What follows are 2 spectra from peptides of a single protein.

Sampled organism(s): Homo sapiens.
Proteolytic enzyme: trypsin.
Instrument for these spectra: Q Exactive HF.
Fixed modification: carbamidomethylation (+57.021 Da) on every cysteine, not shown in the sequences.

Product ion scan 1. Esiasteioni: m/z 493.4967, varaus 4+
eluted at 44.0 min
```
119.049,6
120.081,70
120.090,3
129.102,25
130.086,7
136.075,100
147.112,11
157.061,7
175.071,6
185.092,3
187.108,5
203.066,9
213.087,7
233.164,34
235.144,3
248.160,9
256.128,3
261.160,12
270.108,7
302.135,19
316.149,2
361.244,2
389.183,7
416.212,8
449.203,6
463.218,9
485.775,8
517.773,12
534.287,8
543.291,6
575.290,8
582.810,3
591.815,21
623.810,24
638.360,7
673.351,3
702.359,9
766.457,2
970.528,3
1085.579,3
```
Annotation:
y1: 147.112
y2: 248.160
y3: 361.244
y6: 702.359
y9 2+: 517.773
y10 2+: 575.290
y11 2+: 623.810
y11 3+: 416.212
b2: 261.160
b4: 463.218
y1-H2O: 129.102
y1-NH3: 130.086
y6-CH4SO: 638.360
y7-CH4SO: 766.457
y9-CH4SO 2+: 485.775
y10-CH4SO: 1085.579
y10-CH4SO 2+: 543.291
y11-CH4SO 2+: 591.815
a2: 233.164
int. SD-CO: 175.071
int. PD-CO: 185.092
int. SD: 203.066
int. PD: 213.087
int. PDG: 270.108
int. SDV: 302.135
int. LSD: 316.149
imm F: 120.081
imm Y: 136.075
Match: FLSDVYPDGFKGHM[+15.9949]LTK - near certain

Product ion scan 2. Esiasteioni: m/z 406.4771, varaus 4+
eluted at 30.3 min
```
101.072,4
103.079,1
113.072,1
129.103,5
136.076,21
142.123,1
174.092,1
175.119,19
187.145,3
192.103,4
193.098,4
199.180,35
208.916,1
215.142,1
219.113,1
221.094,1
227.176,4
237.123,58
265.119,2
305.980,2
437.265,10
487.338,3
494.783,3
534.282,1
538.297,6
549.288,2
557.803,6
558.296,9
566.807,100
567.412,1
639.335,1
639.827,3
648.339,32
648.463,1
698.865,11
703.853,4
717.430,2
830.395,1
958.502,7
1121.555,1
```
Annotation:
y1: 175.119
y4: 487.338
y6: 717.430
y7 2+: 437.265
y8 2+: 494.783
y9 2+: 538.297
y10 2+: 566.807
y11 2+: 648.339
y12 2+: 698.865
b2: 227.176
y10-H2O 2+: 557.803
y10-NH3 2+: 558.296
y11-H2O 2+: 639.335
y11-NH3 2+: 639.827
a2: 199.180
int. YG-CO: 193.098
int. YG: 221.094
int. TY-CO: 237.123
int. TY: 265.119
imm Y: 136.076
Match: LITYGSDRTEALKR - near certain

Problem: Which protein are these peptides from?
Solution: Propionyl-CoA carboxylase alpha chain, mitochondrial (PCCA, P05165).

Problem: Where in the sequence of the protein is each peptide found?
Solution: LITYGSDRTEALKR (452-465), FLSDVYPDGFKGHMLTK (503-519).

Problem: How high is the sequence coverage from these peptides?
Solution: 4%, that is 31 of 728 residues.